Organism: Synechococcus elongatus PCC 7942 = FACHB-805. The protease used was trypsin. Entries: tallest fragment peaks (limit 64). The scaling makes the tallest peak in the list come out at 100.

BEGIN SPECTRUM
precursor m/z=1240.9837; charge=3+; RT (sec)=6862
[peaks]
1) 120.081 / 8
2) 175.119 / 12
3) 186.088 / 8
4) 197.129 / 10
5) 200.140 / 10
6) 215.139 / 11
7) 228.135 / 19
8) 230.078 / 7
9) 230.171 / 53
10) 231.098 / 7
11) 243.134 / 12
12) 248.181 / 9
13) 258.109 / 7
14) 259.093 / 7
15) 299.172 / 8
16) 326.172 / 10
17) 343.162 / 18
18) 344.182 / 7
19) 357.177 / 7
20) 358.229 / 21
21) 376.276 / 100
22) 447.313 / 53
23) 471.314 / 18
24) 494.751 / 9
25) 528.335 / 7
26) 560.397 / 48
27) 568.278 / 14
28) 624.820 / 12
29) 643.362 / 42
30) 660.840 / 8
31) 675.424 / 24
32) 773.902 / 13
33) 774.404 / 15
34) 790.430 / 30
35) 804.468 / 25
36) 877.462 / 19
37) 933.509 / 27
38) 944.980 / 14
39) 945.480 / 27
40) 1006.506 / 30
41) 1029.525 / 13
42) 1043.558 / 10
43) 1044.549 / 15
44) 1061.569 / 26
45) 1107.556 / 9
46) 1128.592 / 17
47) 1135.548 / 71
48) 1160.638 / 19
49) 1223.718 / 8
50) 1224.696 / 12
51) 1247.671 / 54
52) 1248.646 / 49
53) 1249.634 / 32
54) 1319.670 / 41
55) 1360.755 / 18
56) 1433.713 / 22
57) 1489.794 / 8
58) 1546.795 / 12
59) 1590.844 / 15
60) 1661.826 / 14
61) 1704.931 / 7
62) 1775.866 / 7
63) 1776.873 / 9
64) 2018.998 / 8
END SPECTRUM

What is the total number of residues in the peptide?
The peptide has 29 residues.

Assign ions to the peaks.
immonium F 120.081; int. AN 186.088; int. LT-18 197.129; int. NL-28 200.140; int. LT 215.139; int. NL 228.135; int. DN 230.078; intact tag 230.171; int. TE 231.098; int. EL 243.134; int. QE 258.109; int. EE 259.093; int. LAN 299.172; int. ELT-18 326.172; int. NLD 343.162; int. ELT 344.182; int. NLE 357.177; b1 358.229; y1 376.276; y2 447.313; b2 471.314; b3 528.335; y3 560.397; b4 643.362; y4 675.424; b5 790.430; y5 804.468; b6 877.462; y6 933.509; b7 1006.506; y7-18 1043.558; y7-17 1044.549; y7 1061.569; a8 1107.556; b8 1135.548; y8 1160.638; y9 1247.671; b10 1319.670; y10 1360.755; b11 1433.713; y11 1489.794; b12 1546.795; y12 1590.844; b13 1661.826; b14 1775.866; b14 M+1 1776.873

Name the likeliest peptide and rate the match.
- [TMT6plex]-QLGDFSEELANLDNLELTEISVQEEDLAK[TMT6plex]	99%

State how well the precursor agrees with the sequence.
The m/z calculates to 1240.9751, so the error is +6.9 ppm.

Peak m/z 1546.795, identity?
m/z 1546.795 is identified as b12, representing the first 12 residues (QLGDFSEELANL), charge 1+.

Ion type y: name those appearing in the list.
y1, y2, y3, y4, y5, y6, y7, y8, y9, y10, y11 and y12.